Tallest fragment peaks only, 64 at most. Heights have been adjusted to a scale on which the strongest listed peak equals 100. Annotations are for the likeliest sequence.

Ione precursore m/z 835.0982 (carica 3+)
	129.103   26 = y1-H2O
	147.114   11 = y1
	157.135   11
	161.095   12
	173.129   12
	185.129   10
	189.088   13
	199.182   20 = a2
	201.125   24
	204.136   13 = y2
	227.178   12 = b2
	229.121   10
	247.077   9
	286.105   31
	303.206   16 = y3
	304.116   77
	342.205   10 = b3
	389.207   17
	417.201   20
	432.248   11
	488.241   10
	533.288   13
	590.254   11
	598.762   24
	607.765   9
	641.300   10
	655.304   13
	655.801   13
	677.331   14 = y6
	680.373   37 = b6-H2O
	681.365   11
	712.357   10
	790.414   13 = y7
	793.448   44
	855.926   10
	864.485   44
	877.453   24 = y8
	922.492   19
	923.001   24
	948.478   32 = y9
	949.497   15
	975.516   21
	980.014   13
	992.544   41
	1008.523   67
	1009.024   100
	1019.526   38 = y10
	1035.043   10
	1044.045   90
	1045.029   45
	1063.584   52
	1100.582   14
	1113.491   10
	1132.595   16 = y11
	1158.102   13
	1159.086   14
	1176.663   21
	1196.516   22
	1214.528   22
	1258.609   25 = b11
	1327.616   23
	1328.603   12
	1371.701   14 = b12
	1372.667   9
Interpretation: LLDIDQKDEMGILAASLNEMVGK, probability 0.98
Calculated mass: 2502.2710 Da
Cleavages seen: 12 of 22
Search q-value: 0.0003
From protein: Chemotaxis protein (C3Y92_12585, A0A4P6HLF4)
Protein positions: 360-382
Observed mass: 2502.273 Da
Residues whose order the peaks leave open: I4-G11, N18-M20

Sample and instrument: Recorded for this sample: material: cells; genotype: wild type; treatment: electron donor: methanol; dose: 20 mM; medium: sulfate basal medium with cobalt and vitamin B12; time: mid-exponential phase. Proteolytic enzyme: trypsin. Mass spectrometer Orbitrap Exploris 480, fragmentation HCD.